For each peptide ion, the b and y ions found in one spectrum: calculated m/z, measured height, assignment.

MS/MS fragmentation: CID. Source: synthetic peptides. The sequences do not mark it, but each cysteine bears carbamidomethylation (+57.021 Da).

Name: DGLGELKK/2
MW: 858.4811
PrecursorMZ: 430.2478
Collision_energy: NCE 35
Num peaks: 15
147.113 5 y1
173.056 3 b2
275.208 2 y2
286.140 5 b3
287.682 2 y5^2+
343.161 2 b4
344.224 13 y6^2+
372.734 100 y7^2+
388.292 9 y3
472.204 5 b5
517.334 4 y4
574.356 51 y5
585.288 5 b6
687.440 4 y6
713.383 2 b7

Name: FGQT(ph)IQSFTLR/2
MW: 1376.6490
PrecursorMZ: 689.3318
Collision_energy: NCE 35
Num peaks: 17
288.203 7 y2
333.156 12 b3
389.251 12 y3
514.170 9 b4
523.258 3 y8^2+
536.319 9 y4
587.287 4 y9^2+
615.798 3 y10^2+
623.351 34 y5
627.254 12 b5
751.410 100 y6
755.312 4 b6
842.344 1 b7
864.494 16 y7
1045.508 5 y8
1203.545 1 b10
1230.588 1 y10

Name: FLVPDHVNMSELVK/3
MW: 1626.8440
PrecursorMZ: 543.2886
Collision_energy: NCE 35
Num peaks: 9
261.160 23 b2
360.228 7 b3
457.281 2 b4
586.292 1 y10^2+
635.300 100 b11^2+
684.353 51 y12^2+
709.367 2 b6
741.376 5 b13^2+
820.423 2 y7

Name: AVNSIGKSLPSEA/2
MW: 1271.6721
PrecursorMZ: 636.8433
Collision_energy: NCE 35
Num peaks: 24
219.098 1 y2
285.156 2 b3
306.130 2 y3
372.188 4 b4
403.182 71 y4
484.282 4 b10^2+
485.272 15 b5
516.266 5 y5
527.798 2 b11^2+
542.293 3 b6
551.791 11 y11^2+
592.320 35 b12^2+
601.325 3 y12^2+
603.298 5 y6
670.388 5 b7
731.393 5 y7
757.420 6 b8
788.415 57 y8
870.504 100 b9
901.499 7 y9
967.557 1 b10
988.531 4 y10
1054.589 4 b11
1102.574 3 y11